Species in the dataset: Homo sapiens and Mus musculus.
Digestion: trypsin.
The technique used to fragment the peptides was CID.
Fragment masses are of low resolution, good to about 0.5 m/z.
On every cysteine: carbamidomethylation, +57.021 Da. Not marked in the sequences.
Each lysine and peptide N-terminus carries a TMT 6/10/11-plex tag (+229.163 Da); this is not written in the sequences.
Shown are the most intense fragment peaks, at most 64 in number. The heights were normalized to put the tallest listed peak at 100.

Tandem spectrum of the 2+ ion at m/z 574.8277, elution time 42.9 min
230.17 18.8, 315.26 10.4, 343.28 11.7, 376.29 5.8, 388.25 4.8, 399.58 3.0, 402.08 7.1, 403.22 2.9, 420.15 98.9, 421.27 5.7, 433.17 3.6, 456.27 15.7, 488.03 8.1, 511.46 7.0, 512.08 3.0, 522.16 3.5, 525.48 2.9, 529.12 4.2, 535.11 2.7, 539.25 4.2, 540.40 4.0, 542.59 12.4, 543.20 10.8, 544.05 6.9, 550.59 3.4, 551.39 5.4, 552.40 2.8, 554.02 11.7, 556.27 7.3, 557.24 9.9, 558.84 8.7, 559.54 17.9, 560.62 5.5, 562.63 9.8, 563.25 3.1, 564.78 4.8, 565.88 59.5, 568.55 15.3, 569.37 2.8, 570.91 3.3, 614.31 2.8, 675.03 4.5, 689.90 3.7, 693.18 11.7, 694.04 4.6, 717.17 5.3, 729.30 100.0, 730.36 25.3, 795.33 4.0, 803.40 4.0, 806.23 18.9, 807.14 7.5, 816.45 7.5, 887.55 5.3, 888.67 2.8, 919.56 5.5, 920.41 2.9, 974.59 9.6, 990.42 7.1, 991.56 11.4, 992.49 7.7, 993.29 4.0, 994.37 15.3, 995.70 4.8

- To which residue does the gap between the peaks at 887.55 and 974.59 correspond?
  The spacing of 87.04 matches serine (S), whose residue mass is 87.03.

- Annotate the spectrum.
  [(420.15, "y(4)"), (535.11, "y(5)"), (693.18, "y(7)"), (806.23, "y(8)"), (343.28, "b(1)"), (456.27, "b(2)"), (543.20, "b(3)"), (614.31, "b(4)"), (729.30, "b(5)"), (816.45, "b(6)"), (887.55, "b(7)"), (974.59, "b(8)"), (402.08, "y(4)-H2O"), (315.26, "a(1)"), (565.88, "parent-H2O²⁺"), (421.27, "y(4) iso1"), (694.04, "y(7) iso1"), (730.36, "b(5) iso1"), (807.14, "y(8) iso1"), (888.67, "b(7) iso1")]

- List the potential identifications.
  LLSADSASR
ID confidence: 0.99